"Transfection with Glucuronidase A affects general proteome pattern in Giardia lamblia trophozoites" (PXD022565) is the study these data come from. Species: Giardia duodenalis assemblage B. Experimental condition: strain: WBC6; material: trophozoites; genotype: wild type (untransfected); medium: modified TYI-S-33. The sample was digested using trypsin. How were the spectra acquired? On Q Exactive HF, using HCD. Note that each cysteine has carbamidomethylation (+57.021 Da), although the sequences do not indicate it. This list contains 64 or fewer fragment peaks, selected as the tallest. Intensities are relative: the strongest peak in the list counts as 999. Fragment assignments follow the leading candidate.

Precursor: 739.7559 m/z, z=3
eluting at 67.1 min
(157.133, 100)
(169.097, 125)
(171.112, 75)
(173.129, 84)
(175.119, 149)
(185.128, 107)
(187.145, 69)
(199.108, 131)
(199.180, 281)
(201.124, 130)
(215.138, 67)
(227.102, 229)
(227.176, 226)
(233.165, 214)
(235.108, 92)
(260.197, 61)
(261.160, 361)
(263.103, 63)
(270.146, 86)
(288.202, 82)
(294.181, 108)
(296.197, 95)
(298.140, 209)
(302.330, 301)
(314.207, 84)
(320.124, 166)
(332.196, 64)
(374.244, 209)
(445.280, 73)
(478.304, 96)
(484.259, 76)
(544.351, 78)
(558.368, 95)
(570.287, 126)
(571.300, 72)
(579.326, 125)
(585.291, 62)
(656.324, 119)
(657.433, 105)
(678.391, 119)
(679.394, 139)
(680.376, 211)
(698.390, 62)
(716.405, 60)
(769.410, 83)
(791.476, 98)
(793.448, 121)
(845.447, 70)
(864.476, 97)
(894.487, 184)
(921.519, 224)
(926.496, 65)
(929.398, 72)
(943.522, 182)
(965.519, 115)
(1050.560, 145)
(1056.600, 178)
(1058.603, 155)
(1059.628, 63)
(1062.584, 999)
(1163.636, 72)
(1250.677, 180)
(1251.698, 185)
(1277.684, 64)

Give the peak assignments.
294.181 is y2, 478.304 is y4, 793.448 is y7, 894.487 is y8, 965.519 is y9, 1062.584 is y10, 261.160 is b2, 374.244 is b3, 558.368 is b5, 657.433 is b6, 943.522 is b9, 1056.600 is b10, 926.496 is b9-17, 233.165 is a2, 270.146 is internal PAT, 332.196 is internal ALF, 445.280 is internal FLIA, 585.291 is internal PATLSD

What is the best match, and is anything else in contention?
LFLIAVGDNIVPATLSDALFK [99%]
Likely interfering peptide: LLSLEEIVSFIGR, 2+, precursor 738.43. Ions: 175.119 is y1, 227.176 is b2, 314.207 is b3, 579.326 is y5, 678.391 is y6, 791.476 is y7